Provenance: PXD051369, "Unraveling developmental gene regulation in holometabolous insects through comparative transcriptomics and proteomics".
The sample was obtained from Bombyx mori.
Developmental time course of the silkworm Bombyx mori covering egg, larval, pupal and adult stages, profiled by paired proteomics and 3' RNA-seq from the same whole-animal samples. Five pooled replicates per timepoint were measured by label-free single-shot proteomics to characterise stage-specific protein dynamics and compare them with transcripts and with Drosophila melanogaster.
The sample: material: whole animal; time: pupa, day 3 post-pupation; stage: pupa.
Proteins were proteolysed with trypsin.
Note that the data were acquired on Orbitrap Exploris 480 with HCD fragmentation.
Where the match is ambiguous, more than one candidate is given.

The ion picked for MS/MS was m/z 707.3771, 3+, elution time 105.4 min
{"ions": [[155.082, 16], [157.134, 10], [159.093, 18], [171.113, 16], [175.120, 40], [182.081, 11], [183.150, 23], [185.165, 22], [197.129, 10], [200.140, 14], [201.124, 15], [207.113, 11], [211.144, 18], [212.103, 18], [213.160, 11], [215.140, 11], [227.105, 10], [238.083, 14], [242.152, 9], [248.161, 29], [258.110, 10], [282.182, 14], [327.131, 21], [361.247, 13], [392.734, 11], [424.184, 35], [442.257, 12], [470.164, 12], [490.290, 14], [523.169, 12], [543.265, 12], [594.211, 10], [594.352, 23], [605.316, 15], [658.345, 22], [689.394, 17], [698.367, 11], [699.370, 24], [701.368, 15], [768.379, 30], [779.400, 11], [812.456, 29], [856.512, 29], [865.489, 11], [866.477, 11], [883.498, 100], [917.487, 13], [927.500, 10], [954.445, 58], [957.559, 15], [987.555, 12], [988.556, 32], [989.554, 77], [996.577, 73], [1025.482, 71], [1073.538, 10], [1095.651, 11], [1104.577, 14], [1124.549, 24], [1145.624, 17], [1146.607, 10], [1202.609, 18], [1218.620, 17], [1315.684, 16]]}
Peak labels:
171.113,internal VA
185.165,internal IV-CO
197.129,internal IT-H2O
200.140,b2
213.160,internal IV
215.140,internal IT
242.152,internal VAA
248.161,y2
258.110,internal EQ
361.247,y3
490.290,y4
523.169,internal DYDE
605.316,y5
699.370,b6
701.368,p-H2O^3
768.379,y6
812.456,b7
865.489,b8-H2O
883.498,b8
954.445,y8
996.577,b9
1025.482,y9
1095.651,b10
1124.549,y10
Peptide: AKIEQELAIVAADYDEITK (prob. 99%)
Mods: none
Molecular formula: C94H154N22O33
Precursor error: +2.2 ppm
Intensity explained: 47%
Backbone bonds with an ion: 12 of 18
Stretches of unproven order: A1-K2, I3-E6, A12-D13, T18-K19